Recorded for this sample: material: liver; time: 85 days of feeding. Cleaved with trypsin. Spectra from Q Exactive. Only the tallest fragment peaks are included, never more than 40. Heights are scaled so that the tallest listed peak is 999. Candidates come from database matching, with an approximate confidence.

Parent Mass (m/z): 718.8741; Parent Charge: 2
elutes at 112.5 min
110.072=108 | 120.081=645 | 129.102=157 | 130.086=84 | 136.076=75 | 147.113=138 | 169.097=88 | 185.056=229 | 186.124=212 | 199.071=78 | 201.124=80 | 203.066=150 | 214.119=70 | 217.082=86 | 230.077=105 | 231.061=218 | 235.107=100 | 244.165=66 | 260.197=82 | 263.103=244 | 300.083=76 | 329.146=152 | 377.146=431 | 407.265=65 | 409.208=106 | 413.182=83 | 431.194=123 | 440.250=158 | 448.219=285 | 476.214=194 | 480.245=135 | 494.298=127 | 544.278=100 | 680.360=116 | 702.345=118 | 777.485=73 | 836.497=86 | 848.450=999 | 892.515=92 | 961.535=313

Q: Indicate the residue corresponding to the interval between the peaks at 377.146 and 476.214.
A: The residue mass of valine (V) is 99.068, which matches the gap of 99.068.

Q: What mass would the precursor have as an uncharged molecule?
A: Subtract 1.00728 from the m/z and multiply the result by 2: 1435.734 Da.

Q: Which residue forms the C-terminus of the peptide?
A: That is lysine (K).

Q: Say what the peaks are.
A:
y8	848.450
F immonium	120.081
b3	377.146
y9	961.535
a4	448.219
b2	263.103
NV-CO internal	186.124
b4	476.214
PASLA internal	440.250
y1-H2O	129.102
DNV internal	329.146
y1	147.113
y4	480.245
y6	680.360
y3	409.208
DN internal	230.077
a2	235.107
PA internal	169.097
y1-NH3	130.086
SL internal	201.124
NV internal	214.119

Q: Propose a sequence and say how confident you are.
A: FDNVLPASLAFDK (high)